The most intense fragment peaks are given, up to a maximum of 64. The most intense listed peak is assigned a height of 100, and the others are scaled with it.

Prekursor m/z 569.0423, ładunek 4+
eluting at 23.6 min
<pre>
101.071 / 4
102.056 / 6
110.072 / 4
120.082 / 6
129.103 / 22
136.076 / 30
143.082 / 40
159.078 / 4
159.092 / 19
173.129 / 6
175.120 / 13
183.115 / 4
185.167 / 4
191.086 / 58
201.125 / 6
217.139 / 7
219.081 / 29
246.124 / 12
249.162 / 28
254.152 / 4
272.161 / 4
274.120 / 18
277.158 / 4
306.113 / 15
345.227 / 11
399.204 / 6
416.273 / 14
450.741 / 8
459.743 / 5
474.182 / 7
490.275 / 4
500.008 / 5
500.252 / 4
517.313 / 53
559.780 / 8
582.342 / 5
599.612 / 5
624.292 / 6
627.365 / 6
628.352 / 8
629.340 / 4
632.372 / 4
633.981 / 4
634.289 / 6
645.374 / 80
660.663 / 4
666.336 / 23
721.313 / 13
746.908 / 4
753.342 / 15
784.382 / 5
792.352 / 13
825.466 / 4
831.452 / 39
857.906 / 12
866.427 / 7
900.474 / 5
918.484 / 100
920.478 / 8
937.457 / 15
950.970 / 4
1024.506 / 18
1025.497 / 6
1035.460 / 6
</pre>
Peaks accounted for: 175.120 = y1 +R, 634.289 = y5, 721.313 = y6 +S, 792.352 = y7 +A, 1035.460 = y9 +DK, 784.382 = y14(2+), 857.906 = y15(2+) +F, 633.981 = y17(3+) +GK, 666.336 = y18(3+) +P, 277.158 = b2 +YI, 249.162 = a2, 102.056 = immonium E, 120.082 = immonium F, 136.076 = immonium Y
Peptide: YIPGKFFNASLDKASTDNER, probability 90%
PTMs: none | Calculated mass: 2272.1124 Da | Error: +12.2 ppm | Explained intensity: 19% | Bond coverage: 9 of 19 | From protein: Phosphatidylserine decarboxylase proenzyme (psd, A0A4P6HLX4) | Location: 114-133 | Observed mass: 2272.140 Da | Residues whose order the peaks leave open: Y1-I2, G4-K5, F7-L11, D12-K13, T16-E19
Probable second peptide in the scan: ISALEEFNSK, 2+, precursor 569.30. Ions: 201.125 = b2, 272.161 = b3, 753.342 = y6, 866.427 = y7, 1024.506 = y9

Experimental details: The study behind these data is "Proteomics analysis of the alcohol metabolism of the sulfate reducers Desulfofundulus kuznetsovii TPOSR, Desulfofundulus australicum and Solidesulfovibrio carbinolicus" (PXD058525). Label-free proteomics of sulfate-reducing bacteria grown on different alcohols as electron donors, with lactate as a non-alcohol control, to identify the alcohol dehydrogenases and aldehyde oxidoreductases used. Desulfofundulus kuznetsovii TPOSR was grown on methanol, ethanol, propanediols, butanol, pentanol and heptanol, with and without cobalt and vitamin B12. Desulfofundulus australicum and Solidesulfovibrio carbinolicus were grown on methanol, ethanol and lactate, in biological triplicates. Digested with trypsin. Which instrument and fragmentation? Orbitrap Exploris 480 and HCD.